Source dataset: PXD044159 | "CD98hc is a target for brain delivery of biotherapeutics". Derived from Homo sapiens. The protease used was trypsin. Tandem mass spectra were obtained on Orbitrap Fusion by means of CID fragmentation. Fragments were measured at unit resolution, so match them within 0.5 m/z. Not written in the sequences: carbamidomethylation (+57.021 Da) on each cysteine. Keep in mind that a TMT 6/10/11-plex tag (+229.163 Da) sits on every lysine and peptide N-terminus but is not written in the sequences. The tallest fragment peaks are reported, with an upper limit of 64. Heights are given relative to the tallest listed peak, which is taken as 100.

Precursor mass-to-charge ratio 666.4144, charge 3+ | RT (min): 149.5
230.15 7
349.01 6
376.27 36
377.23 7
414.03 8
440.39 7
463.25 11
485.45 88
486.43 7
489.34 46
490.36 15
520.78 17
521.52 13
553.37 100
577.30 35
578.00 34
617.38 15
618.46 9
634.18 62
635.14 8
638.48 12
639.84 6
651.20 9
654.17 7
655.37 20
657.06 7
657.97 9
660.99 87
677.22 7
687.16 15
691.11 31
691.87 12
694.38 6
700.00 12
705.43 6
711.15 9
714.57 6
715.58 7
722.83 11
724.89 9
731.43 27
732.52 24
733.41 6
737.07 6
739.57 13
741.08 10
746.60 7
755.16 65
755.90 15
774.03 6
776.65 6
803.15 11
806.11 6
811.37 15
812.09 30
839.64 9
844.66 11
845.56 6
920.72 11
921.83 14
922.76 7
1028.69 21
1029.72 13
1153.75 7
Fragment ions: 376.27 y1+ +K, 489.34 y2+ +L, 617.38 y3+ +Q, 731.43 y4+ +N, 844.66 y5+ +L, 1028.69 y7+ +AL, 485.45 b6++, 520.78 b7++ +A, 1153.75 b8+ +L, 577.30 b8++, 634.18 b9++ +L, 691.11 b10++ +N, 755.16 b11++ +Q, 811.37 b12++ +L, 741.08 y11-H2O++, 377.23 y1+ M+1, 490.36 y2+ M+1, 845.56 y5+ M+1, 1029.72 y7+ M+1
Top hit: LRQNLDALLNQLK, 0.99
Molecular formula: C83[13C]8H159N23[15N]2O24
Precursor mass error: +0.7 ppm
Share of listed intensity explained: 45%
Bond coverage: 7 of 12
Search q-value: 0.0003
Protein match: Cytoplasmic dynein 1 heavy chain 1 (DYNC1H1, Q14204)
Residues: 1359-1371
Precursor neutral mass: 1996.221 Da
Order not shown by the fragments: L1-D6